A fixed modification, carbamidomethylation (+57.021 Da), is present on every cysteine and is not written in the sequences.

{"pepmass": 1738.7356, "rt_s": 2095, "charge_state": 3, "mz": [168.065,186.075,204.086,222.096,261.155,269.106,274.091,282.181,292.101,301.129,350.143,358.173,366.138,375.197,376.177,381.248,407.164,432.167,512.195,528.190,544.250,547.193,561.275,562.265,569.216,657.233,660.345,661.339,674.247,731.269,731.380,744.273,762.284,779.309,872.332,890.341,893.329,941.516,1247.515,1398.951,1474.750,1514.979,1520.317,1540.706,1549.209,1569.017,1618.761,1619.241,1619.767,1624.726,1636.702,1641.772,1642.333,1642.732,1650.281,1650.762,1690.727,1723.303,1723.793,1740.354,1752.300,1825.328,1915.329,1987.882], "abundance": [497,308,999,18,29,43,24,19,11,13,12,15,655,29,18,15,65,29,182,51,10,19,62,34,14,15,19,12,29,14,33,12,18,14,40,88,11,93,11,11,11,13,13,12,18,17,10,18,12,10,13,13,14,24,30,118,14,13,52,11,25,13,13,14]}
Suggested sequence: no confident match

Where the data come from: Enzyme: trypsin. The fragmentation method was HCD.